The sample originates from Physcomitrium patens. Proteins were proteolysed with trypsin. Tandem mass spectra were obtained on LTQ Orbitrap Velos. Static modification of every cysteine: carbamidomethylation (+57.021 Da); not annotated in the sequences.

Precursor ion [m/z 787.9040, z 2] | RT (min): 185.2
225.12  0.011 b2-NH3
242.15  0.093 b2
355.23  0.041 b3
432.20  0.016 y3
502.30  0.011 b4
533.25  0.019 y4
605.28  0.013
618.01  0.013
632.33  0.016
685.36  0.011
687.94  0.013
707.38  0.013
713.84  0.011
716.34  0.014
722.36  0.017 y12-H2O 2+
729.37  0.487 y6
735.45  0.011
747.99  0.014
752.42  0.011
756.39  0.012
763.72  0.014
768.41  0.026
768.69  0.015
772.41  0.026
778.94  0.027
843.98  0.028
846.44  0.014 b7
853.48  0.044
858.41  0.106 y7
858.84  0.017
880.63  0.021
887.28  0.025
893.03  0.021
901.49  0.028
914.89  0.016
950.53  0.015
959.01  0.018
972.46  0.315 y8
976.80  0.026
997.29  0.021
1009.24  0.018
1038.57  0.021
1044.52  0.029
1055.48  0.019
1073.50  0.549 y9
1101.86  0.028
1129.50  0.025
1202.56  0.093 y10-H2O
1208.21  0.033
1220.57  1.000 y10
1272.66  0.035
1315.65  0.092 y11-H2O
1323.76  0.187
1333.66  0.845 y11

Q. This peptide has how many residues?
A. Length: 13 residues.

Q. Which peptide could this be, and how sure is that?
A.
- IQIFTNEPVTCPR 99%

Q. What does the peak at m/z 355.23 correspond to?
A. The ion b3 gives the peak at m/z 355.23; it corresponds to the first 3 residues (IQI), charge 1+.

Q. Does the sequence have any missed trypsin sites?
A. No, none.

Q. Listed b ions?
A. b2, b3, b4 and b7.